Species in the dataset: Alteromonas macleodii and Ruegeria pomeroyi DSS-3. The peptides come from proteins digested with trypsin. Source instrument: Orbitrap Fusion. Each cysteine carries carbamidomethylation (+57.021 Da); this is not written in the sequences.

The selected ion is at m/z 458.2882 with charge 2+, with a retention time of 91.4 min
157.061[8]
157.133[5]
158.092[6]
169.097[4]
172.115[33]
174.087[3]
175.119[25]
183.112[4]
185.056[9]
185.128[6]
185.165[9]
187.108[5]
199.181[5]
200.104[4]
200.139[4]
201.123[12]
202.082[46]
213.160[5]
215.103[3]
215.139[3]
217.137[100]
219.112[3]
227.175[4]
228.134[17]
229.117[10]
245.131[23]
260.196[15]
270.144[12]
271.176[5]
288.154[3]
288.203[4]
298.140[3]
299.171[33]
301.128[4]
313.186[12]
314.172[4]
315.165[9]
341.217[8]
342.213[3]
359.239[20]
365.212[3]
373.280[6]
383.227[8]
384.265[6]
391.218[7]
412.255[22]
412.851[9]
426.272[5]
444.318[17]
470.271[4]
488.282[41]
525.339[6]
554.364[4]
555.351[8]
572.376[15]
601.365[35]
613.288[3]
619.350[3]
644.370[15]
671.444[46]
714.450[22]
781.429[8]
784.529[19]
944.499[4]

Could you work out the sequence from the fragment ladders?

The neutral mass calculated from the precursor m/z 458.2882 and charge 2+ is 914.562 Da.

The y series goes from the C-terminus, and its starting value is water plus a proton (19.018):
y2 260.196: +241.178 = possibly K + L/I (order not shown)
y3 373.280: +113.084 = L/I
y4 444.318: +71.038 = A
y5 572.376: +128.058 = Q
y6 671.444: +99.068 = V
y7 784.529: +113.085 = L/I
Mass difference, last y ion to MH+: 131.04 = M

Sequence with mass gaps: MLVQAL[241.178 Da]. Any L could be I.

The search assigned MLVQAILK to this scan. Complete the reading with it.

241.178: LK, 241.179 by calculation
The peptide's calculated mass is 914.562 Da.

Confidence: secure
Peak annotations:
260.196 → y2
373.280 → y3
444.318 → y4
572.376 → y5
671.444 → y6
784.529 → y7
245.131 → b2
555.351 → y5-17
217.137 → a2
299.171 → internal VQA
313.186 → internal QAI
341.217 → internal LVQ
412.255 → internal LVQA
426.272 → internal QAIL
Probably mixed in: VDLVYHGLDLAR, charge 3, m/z 457.59; its peaks: y1 175.119, b2 215.103, y3 359.239, y6 644.370, y7 781.429, y8 944.499